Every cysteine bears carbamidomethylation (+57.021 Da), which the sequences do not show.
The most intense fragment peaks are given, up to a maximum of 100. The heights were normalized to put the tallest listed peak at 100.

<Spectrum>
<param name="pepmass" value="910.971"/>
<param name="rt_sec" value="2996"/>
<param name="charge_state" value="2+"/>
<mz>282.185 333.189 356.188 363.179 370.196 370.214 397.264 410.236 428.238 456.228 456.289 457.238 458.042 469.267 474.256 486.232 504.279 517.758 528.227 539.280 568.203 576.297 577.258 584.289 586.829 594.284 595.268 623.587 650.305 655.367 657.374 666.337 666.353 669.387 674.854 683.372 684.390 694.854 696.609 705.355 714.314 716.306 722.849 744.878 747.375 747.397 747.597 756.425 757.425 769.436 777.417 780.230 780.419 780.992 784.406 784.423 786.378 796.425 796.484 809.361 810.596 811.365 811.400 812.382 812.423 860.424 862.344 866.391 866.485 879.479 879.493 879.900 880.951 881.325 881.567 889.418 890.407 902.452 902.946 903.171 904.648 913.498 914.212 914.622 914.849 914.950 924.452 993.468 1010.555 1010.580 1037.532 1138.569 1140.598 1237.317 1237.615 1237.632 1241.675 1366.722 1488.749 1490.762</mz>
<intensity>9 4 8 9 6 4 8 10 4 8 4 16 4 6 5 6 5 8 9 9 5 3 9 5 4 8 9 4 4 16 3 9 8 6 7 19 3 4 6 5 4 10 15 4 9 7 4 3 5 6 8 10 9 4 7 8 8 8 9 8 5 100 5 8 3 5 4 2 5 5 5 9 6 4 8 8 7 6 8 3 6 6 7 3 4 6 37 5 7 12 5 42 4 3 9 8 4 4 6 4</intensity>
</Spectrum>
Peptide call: VDLQQVTIIPHDEWK - secure
Modified residues: none; Molecular formula: C83H129N21O25; Matched intensity: 42%; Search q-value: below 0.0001; Observed mass: 1819.927 Da
Annotated peaks: y6 811.365 | y9 1138.569 | y7 924.452 | b6 683.372 | internal-QQVT 457.238 | a6 655.367 | b9 1010.580 | y4 577.258 | internal-QQV 356.188 | precursor-NH3++ 13C 902.946 | y10 1237.632 | b6-NH3 666.353 | b7 784.423 | y12++ 747.397 | y11-NH3++ 674.854 | precursor-NH3++ 902.452 | b13 1488.749 | b8-H2O 879.493 | y8 1037.532 | b5 584.289 | y2 333.189 | b13++ 744.878 | y5 714.314

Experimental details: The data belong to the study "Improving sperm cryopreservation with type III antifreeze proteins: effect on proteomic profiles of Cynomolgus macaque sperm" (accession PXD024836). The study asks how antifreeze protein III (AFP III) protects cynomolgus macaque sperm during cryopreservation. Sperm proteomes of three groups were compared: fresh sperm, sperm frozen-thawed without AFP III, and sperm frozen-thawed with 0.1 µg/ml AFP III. Conditions of this sample: organism: Macaca fascicularis; material: sperm. Proteins were subjected to digestion with trypsin. Instrument of acquisition: timsTOF Pro.